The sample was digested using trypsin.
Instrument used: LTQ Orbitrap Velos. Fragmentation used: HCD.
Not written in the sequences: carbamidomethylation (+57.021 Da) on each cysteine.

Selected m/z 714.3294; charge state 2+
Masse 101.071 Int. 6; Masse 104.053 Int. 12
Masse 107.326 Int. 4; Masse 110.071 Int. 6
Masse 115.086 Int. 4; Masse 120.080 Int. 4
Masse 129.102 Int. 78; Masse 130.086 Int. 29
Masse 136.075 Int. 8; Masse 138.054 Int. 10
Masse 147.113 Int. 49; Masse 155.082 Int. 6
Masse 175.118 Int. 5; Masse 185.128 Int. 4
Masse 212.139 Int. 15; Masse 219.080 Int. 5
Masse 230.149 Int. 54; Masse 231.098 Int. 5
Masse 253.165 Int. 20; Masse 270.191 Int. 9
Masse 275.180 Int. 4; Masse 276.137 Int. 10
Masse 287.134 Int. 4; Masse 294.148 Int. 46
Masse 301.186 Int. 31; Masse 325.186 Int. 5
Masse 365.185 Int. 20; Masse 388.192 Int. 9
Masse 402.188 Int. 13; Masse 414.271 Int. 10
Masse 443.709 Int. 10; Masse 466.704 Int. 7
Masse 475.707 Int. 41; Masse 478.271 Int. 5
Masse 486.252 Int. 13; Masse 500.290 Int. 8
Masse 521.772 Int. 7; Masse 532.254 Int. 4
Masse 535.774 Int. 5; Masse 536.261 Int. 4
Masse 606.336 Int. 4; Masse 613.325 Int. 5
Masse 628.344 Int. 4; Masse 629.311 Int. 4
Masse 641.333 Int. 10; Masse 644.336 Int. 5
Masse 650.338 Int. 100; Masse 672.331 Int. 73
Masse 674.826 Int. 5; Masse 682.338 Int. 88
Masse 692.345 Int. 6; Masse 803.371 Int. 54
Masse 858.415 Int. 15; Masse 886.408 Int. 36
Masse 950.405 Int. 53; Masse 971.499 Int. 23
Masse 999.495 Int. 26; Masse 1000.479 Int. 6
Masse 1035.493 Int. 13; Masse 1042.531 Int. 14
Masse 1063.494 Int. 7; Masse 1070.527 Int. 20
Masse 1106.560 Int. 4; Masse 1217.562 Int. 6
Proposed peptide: LRTEGDMM[Oxidation]LAM[Oxidation]K
Conf.: 90%
Calculated monoisotopic mass: 1426.6618 Da; Intensity explained: 71%; Backbone bonds with an ion: 7 of 11; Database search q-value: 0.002; Neutral mass: 1426.644 Da
Ions assigned: 104.053 -> immonium M; 129.102 -> y(1)-H2O; 130.086 -> y(1)-NH3; 147.113 -> y(1); 230.149 -> y(2)-CH4SO; 253.165 -> b(2)-NH3; 270.191 -> b(2); 276.137 -> y(2)-H2O; 294.148 -> y(2); 301.186 -> y(3)-CH4SO; 365.185 -> y(3); 402.188 -> b(7)(2+); 414.271 -> y(4)-CH4SO; 466.704 -> b(8)-H2O(2+); 475.707 -> b(8)(2+); 478.271 -> y(4); 532.254 -> b(9)(2+); 644.336 -> a(6); 672.331 -> b(6); 682.338 -> p-CH4SO(2+); 692.345 -> y(6)-CH4SO; 803.371 -> b(7); 886.408 -> b(8)-CH4SO; 950.405 -> b(8); 999.495 -> b(9)-CH4SO; 1035.493 -> a(9); 1063.494 -> b(9); 1070.527 -> b(10)-CH4SO; 1217.562 -> b(11)-CH4SO